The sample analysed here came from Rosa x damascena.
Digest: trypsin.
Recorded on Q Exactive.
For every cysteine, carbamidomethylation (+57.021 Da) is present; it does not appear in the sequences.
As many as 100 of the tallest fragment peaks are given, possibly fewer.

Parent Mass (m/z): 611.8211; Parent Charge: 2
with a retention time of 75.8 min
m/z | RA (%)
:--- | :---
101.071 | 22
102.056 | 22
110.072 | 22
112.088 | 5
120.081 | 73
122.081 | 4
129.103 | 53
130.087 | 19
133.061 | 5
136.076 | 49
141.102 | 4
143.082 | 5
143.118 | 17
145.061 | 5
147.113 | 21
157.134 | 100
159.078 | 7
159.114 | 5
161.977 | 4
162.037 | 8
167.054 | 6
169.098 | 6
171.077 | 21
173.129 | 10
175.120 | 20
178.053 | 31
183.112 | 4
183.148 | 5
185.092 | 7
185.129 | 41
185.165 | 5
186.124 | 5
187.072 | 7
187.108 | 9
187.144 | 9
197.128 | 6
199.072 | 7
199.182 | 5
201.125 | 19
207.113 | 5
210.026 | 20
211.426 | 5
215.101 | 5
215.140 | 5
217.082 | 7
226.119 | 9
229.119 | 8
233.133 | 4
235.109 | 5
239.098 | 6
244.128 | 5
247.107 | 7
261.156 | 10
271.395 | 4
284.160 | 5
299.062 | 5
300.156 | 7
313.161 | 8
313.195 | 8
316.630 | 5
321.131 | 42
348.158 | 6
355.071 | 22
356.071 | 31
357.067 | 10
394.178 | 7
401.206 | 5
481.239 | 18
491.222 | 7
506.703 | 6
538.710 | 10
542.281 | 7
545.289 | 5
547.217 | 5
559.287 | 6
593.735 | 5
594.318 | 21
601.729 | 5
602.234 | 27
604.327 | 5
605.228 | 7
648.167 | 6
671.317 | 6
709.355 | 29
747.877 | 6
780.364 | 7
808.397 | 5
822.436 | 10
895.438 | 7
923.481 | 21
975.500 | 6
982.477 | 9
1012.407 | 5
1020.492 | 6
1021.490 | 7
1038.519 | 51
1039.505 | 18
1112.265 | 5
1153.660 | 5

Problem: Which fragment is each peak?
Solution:
147.113 → y1
261.156 → y2
481.239 → y4
594.318 → y5
709.355 → y6
822.436 → y7
923.481 → y8
1038.519 → y9
185.129 → b2
300.156 → b3
401.206 → b4
129.103 → y1-H2O
130.087 → y1-NH3
244.128 → y2-NH3
1020.492 → y9-H2O
1021.490 → y9-NH3
157.134 → a2
136.076 → Y immonium

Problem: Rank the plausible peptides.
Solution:
1. ALDTLDLGYNK (99%)

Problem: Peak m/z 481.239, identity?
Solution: The ion at m/z 481.239 is y4, corresponding to the last 4 residues (GYNK), charge 1+.

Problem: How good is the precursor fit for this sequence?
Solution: Compared with the calculated m/z (611.8193), the error amounts to +2.9 ppm.

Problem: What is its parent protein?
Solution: Putative leucine-rich repeat-containing, plant-type, leucine-rich repeat domain, L (RchiOBHm_Chr6g0251101, A0A2P6PKQ5, Rosa chinensis), residues 272 to 282.

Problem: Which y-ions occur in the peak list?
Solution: y1, y2, y4, y5, y6, y7, y8 and y9.